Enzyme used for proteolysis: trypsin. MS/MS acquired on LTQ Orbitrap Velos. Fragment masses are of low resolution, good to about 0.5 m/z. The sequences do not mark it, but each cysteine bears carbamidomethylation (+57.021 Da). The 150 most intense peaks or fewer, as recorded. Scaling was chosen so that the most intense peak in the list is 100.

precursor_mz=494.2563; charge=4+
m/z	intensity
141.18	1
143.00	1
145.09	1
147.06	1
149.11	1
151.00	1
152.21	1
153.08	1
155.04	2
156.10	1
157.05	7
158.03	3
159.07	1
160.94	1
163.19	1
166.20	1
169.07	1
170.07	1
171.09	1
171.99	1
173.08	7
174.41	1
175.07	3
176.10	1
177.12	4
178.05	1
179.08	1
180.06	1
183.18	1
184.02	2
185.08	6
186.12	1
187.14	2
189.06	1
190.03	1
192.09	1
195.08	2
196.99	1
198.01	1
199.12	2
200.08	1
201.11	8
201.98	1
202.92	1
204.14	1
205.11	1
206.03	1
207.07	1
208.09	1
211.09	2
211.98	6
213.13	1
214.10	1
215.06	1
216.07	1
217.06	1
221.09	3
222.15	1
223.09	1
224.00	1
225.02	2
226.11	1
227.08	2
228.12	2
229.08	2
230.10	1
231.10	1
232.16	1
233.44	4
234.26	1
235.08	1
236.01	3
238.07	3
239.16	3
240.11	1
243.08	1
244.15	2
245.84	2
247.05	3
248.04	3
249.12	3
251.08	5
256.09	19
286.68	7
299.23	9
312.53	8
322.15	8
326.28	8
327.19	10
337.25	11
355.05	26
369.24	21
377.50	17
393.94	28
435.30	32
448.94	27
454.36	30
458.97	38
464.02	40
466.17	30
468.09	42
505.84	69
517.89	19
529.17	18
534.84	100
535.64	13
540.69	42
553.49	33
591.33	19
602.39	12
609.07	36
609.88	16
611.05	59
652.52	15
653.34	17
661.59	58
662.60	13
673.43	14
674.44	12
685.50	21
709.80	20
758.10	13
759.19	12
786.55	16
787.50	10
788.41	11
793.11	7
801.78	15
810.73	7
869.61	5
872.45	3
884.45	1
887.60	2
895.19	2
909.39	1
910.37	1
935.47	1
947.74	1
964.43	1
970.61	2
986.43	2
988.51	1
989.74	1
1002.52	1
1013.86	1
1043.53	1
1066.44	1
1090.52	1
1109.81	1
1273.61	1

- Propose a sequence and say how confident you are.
  SPAVSPNTDGIHISASHGVK [0.99]

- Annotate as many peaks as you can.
  157.05 a2; 185.08 b2; 229.08 y2-17; 238.07 b3-18; 256.09 b3; 327.19 a4 or b7^2; 337.25 b4-18; 355.05 b4; 435.30 b9^2 or y13-18^3; 464.02 b10^2; 540.69 y16^3; 553.49 y11^2; 611.05 y12^2; 652.52 y13-18^2; 653.34 b7; 661.59 y13^2; 685.50 y7; 758.10 y15-18^2; 810.73 y16^2

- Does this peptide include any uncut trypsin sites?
  Missed cleavages: none.

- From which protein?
  endo-polygalacturonase (POPTR_001G171900, A0A2K2BZ56, Populus trichocarpa), residues 219 to 238 (not unique: other genes encoding it, 3).

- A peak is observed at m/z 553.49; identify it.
  Identity of m/z 553.49: y11^2 - the last 11 residues (GIHISASHGVK), charge 2+.